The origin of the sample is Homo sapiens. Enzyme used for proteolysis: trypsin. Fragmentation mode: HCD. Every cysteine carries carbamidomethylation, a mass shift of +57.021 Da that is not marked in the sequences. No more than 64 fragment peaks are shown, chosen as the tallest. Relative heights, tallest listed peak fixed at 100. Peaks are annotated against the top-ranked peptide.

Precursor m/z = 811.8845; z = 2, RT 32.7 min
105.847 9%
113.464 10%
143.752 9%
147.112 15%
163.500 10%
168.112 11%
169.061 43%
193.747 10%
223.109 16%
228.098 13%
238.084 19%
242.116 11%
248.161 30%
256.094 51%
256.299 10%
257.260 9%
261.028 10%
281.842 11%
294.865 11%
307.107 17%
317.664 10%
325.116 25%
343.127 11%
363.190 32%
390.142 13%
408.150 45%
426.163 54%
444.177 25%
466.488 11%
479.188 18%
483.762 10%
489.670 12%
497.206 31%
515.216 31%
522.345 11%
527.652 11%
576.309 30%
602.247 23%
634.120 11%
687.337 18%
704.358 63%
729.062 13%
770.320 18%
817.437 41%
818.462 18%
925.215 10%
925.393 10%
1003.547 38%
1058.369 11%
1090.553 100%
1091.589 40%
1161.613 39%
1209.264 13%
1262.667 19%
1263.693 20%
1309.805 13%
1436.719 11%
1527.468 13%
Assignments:
* 1090.553 = y9
* 704.358 = y6
* 256.094 = b3-18
* 169.061 = b2-18
* 817.437 = y7
* 1161.613 = y10
* 363.190 = y3
* 515.216 = b6-18
* 576.309 = y5
* 248.161 = y2
* 444.177 = b5-18
* 602.247 = b7-18
* 687.337 = y6-17
* 147.112 = y1
* 1436.719 = y13
* 343.127 = b4-18
Potential peptides: {"[+42.0106]-SGSSTASWIQNVDTK": "99%"}
Molecular formula: C68H107N19O27; Calculated monoisotopic mass: 1621.7584 Da; Intensity explained: 45%; Bond coverage: 9 of 14; Species: Homo sapiens; Residues the ladder does not order: S1-G2, S3-T5, S7-W8, N11-V12